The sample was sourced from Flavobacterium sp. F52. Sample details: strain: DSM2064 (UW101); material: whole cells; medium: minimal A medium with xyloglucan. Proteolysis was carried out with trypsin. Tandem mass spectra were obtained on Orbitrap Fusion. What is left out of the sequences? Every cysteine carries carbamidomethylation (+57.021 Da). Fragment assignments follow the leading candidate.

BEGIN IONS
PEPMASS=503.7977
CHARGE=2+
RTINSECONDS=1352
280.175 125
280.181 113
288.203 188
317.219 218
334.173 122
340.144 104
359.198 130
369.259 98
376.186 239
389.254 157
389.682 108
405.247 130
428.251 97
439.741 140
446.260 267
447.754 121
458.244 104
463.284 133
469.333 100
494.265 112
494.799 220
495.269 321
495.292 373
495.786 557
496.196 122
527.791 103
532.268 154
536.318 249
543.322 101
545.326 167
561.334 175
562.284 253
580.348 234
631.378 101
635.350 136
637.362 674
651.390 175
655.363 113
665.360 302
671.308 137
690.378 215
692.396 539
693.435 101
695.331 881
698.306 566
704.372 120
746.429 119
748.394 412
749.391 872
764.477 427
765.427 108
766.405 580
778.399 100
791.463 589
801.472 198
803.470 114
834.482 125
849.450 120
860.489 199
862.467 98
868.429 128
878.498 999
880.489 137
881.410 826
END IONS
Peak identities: 317.219 y3 +LGK; 446.260 y4 +E; 545.326 y5 +V; 692.396 y6 +F; 791.463 y7 +V; 878.498 y8 +S; 561.334 b5; 690.378 b6 +E; 803.470 b7 +L; 860.489 b8 +G; 428.251 y4-H2O; 543.322 b5-H2O; 494.799 precursor-H2O^2; 495.292 precursor-NH3^2; 334.173 internal-SVF; 376.186 internal-FVE
Putative IDs:
* KSVFVELGK - 0.99
Modifications: none; Elemental formula: C47H79N11O13; Calculated mass: 1005.5859 Da; Explained intensity: 29%; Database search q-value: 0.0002; Measured neutral mass: 1005.581 Da; Residues the ladder does not order: none